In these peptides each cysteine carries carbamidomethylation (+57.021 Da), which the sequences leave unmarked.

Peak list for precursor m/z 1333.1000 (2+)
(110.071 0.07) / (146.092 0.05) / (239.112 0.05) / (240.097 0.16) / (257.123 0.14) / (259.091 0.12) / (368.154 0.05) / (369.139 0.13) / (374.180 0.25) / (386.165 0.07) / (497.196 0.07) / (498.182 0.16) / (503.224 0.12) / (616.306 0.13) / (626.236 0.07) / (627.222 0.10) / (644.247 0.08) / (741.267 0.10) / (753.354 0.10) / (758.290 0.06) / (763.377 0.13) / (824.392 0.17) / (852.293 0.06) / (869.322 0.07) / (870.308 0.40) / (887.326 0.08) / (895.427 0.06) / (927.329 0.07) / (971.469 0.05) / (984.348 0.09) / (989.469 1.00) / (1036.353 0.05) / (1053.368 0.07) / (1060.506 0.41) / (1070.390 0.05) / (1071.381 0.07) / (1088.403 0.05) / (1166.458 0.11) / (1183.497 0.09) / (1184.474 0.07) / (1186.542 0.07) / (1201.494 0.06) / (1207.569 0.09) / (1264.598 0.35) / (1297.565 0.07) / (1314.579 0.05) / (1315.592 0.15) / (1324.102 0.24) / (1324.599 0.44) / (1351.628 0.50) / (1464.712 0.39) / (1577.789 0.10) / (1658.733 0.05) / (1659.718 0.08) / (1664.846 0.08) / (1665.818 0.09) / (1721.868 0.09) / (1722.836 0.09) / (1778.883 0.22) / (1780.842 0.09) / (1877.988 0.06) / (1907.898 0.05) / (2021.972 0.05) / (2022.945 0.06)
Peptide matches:
1. QQEEENEGGSILSGFAPEFLEHAF, probability 99%
Mods: none
Molecular formula: C118H169N29O42
Share of listed intensity explained: 86%
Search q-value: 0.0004
Precursor neutral mass: 2664.185 Da
Termini: one end was not made by the enzyme
Explained peaks: 110.071: immonium H; 239.112: b2-H2O; 240.097: b2-NH3; 257.123: b2; 259.091: int EE; 368.154: b3-H2O; 369.139: b3-NH3; 374.180: y3; 386.165: b3; 497.196: b4-H2O; 498.182: b4-NH3; 503.224: y4; 616.306: y5; 626.236: b5-H2O; 627.222: b5-NH3; 644.247: b5; 741.267: b6-NH3; 753.354: int PEFLEH; 758.290: b6; 763.377: y6; 869.322: b7-H2O; 870.308: b7-NH3; 887.326: b7; 927.329: b8-NH3; 971.469: y8-H2O; 984.348: b9-NH3; 989.469: y8; 1060.506: y9; 1070.390: b10-H2O; 1071.381: b10-NH3; 1088.403: b10; 1183.497: b11-H2O; 1184.474: b11-NH3; 1201.494: b11; 1207.569: y10; 1264.598: y11; 1297.565: b12-NH3; 1314.579: b12; 1324.102: precursor-H2O²⁺; 1324.599: precursor-NH3²⁺; 1351.628: y12; 1464.712: y13; 1577.789: y14; 1658.733: b16-H2O; 1659.718: b16-NH3; 1664.846: y15; 1721.868: y16; 1778.883: y17; 1907.898: y18; 2021.972: y19

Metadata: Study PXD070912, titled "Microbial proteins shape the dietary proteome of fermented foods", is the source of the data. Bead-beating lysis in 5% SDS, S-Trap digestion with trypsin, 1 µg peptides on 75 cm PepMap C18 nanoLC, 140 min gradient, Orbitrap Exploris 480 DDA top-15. Recorded for this sample: material: tempeh; extract: SDS lysate, S-Trap tryptic peptides. Proteins were proteolysed with trypsin. Precursors were fragmented using HCD; instrument: Orbitrap Exploris 480.